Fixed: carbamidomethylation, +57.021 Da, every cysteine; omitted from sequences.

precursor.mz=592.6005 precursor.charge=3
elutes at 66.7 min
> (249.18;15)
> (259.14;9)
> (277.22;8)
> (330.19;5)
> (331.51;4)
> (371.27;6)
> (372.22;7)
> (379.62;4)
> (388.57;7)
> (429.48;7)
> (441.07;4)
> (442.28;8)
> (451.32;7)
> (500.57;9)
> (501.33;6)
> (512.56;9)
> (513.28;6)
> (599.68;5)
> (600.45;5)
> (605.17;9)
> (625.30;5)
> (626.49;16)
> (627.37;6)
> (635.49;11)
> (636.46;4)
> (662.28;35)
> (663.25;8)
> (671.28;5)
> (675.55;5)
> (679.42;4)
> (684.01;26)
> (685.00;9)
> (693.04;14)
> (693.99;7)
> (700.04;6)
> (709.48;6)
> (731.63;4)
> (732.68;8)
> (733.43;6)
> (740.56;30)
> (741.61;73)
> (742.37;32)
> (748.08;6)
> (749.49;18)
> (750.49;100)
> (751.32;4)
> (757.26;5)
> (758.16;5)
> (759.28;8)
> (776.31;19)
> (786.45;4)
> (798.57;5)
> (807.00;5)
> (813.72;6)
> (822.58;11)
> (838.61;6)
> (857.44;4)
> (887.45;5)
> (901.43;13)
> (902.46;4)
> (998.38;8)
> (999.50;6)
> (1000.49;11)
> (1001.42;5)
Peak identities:
* 605.17 = y5
* 662.28 = y6
* 776.31 = y7
* 671.28 = y12^2+
* 750.49 = y14^2+
* 807.00 = y15^2+
* 277.22 = b2
* 786.45 = b7
* 901.43 = b8
* 451.32 = b8^2+
* 1000.49 = b9
* 822.58 = b15^2+
* 759.28 = y7-17
* 259.14 = b2-18
* 249.18 = a2
* 500.57 = y14^3+ or b9^2+
* 663.25 = y6 M+1
* 902.46 = b8 M+1
* 1001.42 = b9 M+1
Peptide call: YITGHTLDVNGGM[Oxidation]HMN
ID confidence: moderate
Other possibilities: YITGHTLDVNGGMHM[Oxidation]N [very weak]
The doubt is over which residue is modified.
Measured neutral mass: 1774.780 Da

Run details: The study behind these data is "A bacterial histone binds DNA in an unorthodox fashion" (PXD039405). Sample conditions: organism: Bdellovibrio bacteriovorus; material: cells; extract: sucrose gradient top fraction (soluble cytosolic proteins); method: LTQ Orbitrap Velos, CID, 120 min stepped gradient. Proteins were cut into peptides with trypsin. Fragmentation: CID. Low-resolution MS/MS; allow 0.5 m/z on fragment masses.